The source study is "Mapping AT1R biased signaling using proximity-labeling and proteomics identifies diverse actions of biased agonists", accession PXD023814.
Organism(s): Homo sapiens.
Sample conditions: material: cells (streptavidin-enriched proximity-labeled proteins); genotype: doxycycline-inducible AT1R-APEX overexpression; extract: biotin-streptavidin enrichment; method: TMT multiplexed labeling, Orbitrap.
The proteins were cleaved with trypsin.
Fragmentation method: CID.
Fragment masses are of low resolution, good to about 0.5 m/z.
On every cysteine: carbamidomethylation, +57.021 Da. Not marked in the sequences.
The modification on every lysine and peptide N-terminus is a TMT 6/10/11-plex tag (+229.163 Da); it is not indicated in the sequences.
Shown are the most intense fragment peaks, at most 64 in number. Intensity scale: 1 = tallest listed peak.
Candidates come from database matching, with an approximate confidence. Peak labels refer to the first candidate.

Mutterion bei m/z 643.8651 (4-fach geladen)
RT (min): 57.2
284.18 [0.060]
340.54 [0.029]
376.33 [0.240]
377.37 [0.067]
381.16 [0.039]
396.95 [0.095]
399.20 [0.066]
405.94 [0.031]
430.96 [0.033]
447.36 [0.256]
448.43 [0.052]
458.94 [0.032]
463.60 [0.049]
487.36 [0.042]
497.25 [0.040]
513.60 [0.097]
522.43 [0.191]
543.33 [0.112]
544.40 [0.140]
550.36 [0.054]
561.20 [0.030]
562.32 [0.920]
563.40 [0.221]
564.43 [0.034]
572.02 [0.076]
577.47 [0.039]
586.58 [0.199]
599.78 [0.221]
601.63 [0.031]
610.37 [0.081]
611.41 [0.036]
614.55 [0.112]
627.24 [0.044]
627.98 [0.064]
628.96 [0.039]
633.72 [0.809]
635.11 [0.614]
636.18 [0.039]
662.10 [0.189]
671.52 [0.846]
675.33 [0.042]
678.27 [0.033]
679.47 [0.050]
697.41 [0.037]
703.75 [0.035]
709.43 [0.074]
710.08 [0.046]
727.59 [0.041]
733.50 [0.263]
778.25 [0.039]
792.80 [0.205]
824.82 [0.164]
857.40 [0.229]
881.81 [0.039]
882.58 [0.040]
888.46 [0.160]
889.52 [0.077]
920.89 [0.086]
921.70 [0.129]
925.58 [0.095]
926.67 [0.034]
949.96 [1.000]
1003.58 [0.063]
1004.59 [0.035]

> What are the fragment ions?
y1+ (376.33); y2+ (447.36); y3+ (562.32); y4+ (675.33); y11++ (727.59); y13++ (824.82); b3+ (497.25); b4+ (610.37); b5+ (697.41); b7+ (925.58); b13++ (792.80); b14++ (857.40); b15++ (920.89); b16++ (949.96); b5-H2O+ (679.47); y1+ isotope (377.37); y2+ isotope (448.43); y3+ isotope (563.40); b4+ isotope (611.41); b7+ isotope (926.67)

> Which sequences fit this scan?
APVLSIDPPVHEVEQGIDAK (confident)

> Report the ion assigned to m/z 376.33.
m/z 376.33 = y1+; the last residue (K), charge 1+.

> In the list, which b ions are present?
b3, b4, b5, b7, b13, b14, b15 and b16.